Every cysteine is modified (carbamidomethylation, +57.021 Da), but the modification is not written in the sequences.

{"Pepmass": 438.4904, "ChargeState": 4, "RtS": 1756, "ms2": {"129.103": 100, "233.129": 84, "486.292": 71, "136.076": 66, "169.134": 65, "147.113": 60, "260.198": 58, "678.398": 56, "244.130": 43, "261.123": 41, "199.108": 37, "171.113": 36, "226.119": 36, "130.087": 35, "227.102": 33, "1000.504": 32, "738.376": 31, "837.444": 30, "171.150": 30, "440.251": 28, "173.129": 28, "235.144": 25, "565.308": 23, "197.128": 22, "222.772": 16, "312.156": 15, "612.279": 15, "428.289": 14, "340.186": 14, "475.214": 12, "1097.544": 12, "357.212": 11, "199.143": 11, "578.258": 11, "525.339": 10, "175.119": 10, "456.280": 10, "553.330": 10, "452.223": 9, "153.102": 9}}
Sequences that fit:
- TPVDKIPYVDHPELK | 99%
PTMs: none; Elemental formula: C81H127N19O24; Calculated mass: 1749.9301 Da; Precursor error: +1.3 ppm; Intensity explained: 54%; Backbone bonds with an ion: 8 of 14; Taxon: Sordaria macrospora; Observed mass: 1749.932 Da
Fragment annotation: 129.103 [y1-H2O], 486.292 [y4], 136.076 [Y immonium], 147.113 [y1], 260.198 [y2], 199.108 [b2], 171.113 [a2], 130.087 [y1-NH3], 1000.504 [y8], 738.376 [y6], 837.444 [y7], 440.251 [internal PVDK], 312.156 [internal PVD], 612.279 [internal PYVDH], 340.186 [internal PEL], 475.214 [internal PYVD], 1097.544 [y9], 357.212 [internal DKI], 456.280 [internal VDKI], 553.330 [internal PVDKI]

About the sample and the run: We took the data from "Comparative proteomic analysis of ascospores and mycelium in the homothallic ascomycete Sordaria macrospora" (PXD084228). Sample species: Sordaria macrospora. Sample conditions: genotype: wild type; medium: SWG medium. The enzyme used for digestion was trypsin. These are HCD spectra acquired on Q Exactive HF.